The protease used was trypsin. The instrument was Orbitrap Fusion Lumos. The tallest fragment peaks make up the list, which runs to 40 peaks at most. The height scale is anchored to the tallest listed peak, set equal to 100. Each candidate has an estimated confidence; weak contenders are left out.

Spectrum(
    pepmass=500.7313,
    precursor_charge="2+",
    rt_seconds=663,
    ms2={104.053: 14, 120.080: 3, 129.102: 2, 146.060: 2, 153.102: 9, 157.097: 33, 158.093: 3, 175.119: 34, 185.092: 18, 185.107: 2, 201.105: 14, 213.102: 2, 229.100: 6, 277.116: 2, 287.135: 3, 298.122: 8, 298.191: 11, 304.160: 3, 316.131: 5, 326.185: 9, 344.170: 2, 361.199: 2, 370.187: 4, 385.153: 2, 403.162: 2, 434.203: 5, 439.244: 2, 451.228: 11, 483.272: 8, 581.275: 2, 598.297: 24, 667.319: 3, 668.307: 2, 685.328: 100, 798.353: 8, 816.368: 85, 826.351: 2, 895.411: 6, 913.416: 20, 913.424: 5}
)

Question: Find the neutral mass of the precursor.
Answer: Evaluating 2 × (m/z − 1.00728) gives 999.448 Da.

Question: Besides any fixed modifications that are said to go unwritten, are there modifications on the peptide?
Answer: None to report.

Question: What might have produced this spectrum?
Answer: SPMSFFER
Posterior probability: 99%
Other candidates: nothing close

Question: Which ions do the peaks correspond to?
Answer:
- y1, 175.119
- y2, 304.160
- y3, 451.228
- y4, 598.297
- y5, 685.328
- y6, 816.368
- y7, 913.424
- b2, 185.092
- b3, 316.131
- b4, 403.162
- y1-NH3, 158.093
- y2-NH3, 287.135
- y3-NH3, 434.203
- y4-NH3, 581.275
- y5-H2O, 667.319
- y5-NH3, 668.307
- y6-H2O, 798.353
- y7-H2O, 895.411
- b3-H2O, 298.122
- b4-H2O, 385.153
- a2, 157.097
- internal-PM-CO, 201.105
- internal-PM, 229.100
- internal-FE, 277.116
- M immonium, 104.053
- F immonium, 120.080